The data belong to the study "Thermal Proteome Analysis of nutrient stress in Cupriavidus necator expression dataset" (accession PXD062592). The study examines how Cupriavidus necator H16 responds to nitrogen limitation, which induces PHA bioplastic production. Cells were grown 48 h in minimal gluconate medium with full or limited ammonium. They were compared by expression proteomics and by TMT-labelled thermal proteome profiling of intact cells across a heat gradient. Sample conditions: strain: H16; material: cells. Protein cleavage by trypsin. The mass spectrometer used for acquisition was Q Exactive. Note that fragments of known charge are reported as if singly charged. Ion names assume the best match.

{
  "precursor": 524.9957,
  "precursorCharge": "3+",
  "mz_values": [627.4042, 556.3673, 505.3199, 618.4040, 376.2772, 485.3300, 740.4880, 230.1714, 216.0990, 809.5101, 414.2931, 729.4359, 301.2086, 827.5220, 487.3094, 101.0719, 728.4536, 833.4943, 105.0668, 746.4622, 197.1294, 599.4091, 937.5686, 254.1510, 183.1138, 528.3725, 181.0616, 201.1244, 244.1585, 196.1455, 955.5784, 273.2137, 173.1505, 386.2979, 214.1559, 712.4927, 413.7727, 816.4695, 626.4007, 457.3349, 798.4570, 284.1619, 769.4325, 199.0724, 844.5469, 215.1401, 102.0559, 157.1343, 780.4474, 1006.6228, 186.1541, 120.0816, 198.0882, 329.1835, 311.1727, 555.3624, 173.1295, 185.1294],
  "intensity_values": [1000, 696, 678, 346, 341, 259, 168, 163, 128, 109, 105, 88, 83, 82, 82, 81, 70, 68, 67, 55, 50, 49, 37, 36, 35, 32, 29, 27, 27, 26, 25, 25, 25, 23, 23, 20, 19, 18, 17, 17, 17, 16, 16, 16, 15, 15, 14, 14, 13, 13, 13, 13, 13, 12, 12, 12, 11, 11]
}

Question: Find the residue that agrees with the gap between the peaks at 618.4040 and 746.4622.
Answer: The match is glutamine (Q): gap 128.0582, residue mass 128.0586.

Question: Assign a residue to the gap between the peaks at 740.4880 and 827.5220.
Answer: Observed 87.0340, residue mass 87.0320, matched to serine (S).

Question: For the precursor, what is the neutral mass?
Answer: 1571.965 Da, which is the difference m/z − 1.00728 multiplied by 3.

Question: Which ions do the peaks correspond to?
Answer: y1+ +K(tmt) = 376.2772, y2+ +E = 505.3199, y3+ +I = 618.4040, y4+ +Q = 746.4622, y5+ +S = 833.4943, b1+ +(tmt)-A = 301.2086, b2+ +L = 414.2931, b3+ +A = 485.3300, b4+ +A = 556.3673, b5+ +A = 627.4042, b6+ +L = 740.4880, b7+ +S = 827.5220, b8+ +Q = 955.5784, y2-H2O+ = 487.3094, y2-H2O++ = 244.1585, y4-H2O+ = 728.4536, y4-NH3+ = 729.4359, y5-NH3+ = 816.4695, b7-H2O+ = 809.5101, b8-H2O+ = 937.5686, a1+ = 273.2137, a2+ = 386.2979, a3+ = 457.3349, a4+ = 528.3725, a5+ = 599.4091, a6+ = 712.4927, internal LA-CO = 157.1343, internal LS-CO = 173.1295, internal LS-H2O = 183.1138, internal LA = 185.1294, internal SQ-H2O = 198.0882, internal LS = 201.1244, internal SQ = 216.0990, internal LSQ-H2O = 311.1727, internal LSQ = 329.1835, imm. Q = 101.0719, imm. E = 102.0559, tag ion = 230.1714

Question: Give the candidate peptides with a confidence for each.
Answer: (tmt)-ALAAALSQIEK(tmt)
Estimated confidence: confident